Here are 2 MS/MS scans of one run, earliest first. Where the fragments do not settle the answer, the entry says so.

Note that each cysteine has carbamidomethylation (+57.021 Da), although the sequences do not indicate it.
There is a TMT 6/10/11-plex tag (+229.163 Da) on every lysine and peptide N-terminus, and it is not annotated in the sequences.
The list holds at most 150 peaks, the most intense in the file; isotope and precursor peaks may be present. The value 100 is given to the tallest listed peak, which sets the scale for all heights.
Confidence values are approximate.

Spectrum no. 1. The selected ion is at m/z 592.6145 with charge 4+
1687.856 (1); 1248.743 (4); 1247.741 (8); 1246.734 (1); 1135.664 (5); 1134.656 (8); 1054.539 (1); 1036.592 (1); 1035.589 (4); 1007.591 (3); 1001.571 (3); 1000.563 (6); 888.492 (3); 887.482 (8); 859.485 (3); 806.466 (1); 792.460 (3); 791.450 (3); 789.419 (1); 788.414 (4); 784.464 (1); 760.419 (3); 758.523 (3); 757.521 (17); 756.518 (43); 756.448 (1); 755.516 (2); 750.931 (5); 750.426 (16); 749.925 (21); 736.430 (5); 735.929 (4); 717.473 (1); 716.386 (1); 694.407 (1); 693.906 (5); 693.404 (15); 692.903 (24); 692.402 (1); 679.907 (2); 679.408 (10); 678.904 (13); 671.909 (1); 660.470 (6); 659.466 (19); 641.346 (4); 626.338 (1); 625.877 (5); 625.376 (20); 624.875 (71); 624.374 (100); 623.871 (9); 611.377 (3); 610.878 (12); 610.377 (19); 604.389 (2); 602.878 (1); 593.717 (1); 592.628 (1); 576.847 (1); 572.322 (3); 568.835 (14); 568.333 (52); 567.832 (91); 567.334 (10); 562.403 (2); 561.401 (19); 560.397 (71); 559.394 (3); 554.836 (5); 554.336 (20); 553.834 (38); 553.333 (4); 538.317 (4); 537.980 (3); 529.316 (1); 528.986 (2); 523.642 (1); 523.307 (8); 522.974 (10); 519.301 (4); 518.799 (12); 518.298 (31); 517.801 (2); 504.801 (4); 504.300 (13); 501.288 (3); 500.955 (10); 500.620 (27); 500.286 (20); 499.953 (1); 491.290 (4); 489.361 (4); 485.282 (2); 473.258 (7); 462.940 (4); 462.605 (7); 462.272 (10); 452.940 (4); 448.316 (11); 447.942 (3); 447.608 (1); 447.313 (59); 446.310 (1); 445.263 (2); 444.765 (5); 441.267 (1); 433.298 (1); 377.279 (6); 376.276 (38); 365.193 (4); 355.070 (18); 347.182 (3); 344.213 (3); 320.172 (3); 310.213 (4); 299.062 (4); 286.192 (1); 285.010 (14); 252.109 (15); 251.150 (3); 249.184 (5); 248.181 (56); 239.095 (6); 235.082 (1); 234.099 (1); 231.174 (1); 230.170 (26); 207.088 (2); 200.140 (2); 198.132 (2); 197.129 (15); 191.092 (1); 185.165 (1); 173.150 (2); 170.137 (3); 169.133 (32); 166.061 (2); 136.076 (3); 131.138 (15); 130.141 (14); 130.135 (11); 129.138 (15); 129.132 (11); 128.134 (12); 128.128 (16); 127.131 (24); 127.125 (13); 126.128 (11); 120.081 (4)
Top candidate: KGSFEIGATVYPVAIK (more likely than not)
Explained peaks: 120.081: Imm-F | 126.128: reporter | 127.125: reporter | 127.131: reporter | 128.128: reporter | 128.134: reporter | 129.132: reporter | 129.138: reporter | 130.135: reporter | 130.141: reporter | 131.138: reporter | 136.076: Imm-Y | 230.170: cleaved tag | 231.174: cleaved tag iso1 | 376.276: y1 | 377.279: y1 iso1 | 489.361: y2 | 504.300: b5++ | 504.801: b5++ iso1 | 560.397: y3 | 561.401: y3 iso1 | 562.403: y3 iso2 | 659.466: y4 | 660.470: y4 iso1 | 756.518: y5 | 757.521: y5 iso1 | 758.523: y5 iso2 | 806.466: b11++ | 1007.591: b5

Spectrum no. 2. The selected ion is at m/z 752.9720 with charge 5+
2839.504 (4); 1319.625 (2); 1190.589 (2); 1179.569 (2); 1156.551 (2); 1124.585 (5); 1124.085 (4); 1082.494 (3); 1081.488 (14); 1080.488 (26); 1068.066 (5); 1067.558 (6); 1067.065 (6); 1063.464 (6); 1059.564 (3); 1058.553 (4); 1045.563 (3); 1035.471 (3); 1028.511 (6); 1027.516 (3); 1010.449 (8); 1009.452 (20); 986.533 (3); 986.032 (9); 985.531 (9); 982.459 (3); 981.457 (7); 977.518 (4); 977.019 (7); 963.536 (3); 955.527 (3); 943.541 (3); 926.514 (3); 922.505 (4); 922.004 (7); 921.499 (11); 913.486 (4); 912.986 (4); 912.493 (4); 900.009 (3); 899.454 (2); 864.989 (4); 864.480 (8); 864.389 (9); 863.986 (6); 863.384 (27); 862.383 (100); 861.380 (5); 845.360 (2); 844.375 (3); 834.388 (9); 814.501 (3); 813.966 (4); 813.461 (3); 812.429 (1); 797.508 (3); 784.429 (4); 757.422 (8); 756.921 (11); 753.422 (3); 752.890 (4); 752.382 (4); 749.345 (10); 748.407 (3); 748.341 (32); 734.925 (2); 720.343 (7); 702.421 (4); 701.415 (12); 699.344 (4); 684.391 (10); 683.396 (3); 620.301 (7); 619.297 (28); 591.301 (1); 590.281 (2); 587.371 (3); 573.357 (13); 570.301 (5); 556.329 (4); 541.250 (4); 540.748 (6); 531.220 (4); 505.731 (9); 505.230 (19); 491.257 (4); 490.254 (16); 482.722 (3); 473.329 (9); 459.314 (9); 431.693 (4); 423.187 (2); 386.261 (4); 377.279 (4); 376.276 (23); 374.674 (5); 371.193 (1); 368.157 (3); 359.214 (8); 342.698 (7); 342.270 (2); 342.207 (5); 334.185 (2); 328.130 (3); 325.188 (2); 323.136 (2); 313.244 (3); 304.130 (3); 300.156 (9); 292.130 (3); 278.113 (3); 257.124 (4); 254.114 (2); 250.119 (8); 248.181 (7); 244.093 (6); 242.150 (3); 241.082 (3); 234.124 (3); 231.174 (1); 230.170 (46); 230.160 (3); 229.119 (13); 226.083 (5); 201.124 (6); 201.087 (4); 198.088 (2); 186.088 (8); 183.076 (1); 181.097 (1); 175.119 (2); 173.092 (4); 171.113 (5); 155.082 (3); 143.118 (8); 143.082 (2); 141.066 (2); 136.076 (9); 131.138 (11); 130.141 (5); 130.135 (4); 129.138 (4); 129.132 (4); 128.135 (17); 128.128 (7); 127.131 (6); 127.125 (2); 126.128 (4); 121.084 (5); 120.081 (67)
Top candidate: EMEENFAVEAANYQDTIGRLQDEIQNM[+15.9949]K (highly likely)
Explained peaks: 120.081: Imm-F | 121.084: Imm-F iso1 | 126.128: reporter | 127.125: reporter | 127.131: reporter | 128.128: reporter | 128.135: reporter | 129.132: reporter | 129.138: reporter | 130.135: reporter | 130.141: reporter | 131.138: reporter | 136.076: Imm-Y | 143.082: int(AA) | 143.118: int(AV-CO) | 171.113: int(AV) | 173.092: int(EA-CO) | 183.076: int(EA-H2O) | 186.088: int(AN) | 201.087: int(EA) | 201.124: int(VE-CO) | 226.083: int(EN-H2O) | 229.119: int(VE) | 230.170: cleaved tag | 231.174: cleaved tag iso1 | 242.150: int(LQ) | 244.093: int(EN) | 250.119: int(NY-CO) | 257.124: int(AAN) | 278.113: int(NY) | 292.130: int(YQ) | 300.156: int(AVE) | 359.214: b1 | 371.193: int(EIQ) | 376.276: y1 | 377.279: y1 iso1 | 459.314: y2-CH4SO | 490.254: b2 | 491.257: b2 iso1 | 573.357: y3-CH4SO | 591.301: a3 | 619.297: b3 | 620.301: b3 iso1 | 701.415: y4-CH4SO | 702.421: y4-CH4SO iso1 | 720.343: a4 | 748.341: b4 | 749.345: b4 iso1 | 814.501: y5-CH4SO | 834.388: a5 | 844.375: b5-H2O | 845.360: b5-NH3 | 862.383: b5 | 863.384: b5 iso1 | 864.389: b5 iso2 | 943.541: y6-CH4SO | 981.457: a6 | 982.459: a6 iso1 | 1009.452: b6 | 1010.449: b6 iso1 | 1063.464: b7-NH3 | 1080.488: b7 | 1081.488: b7 iso1 | 1082.494: b7 iso2

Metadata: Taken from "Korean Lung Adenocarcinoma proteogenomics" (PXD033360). The sample was obtained from Homo sapiens. Recorded for this sample: material: lung tissue; clinical group: never-smoker lung adenocarcinoma without EGFR or ALK alteration; extract: tryptic peptides, high-pH reversed-phase fraction, global proteome; fraction: 4. Digestion of the proteins employed trypsin. Instrument: Q Exactive; fragmentation: HCD.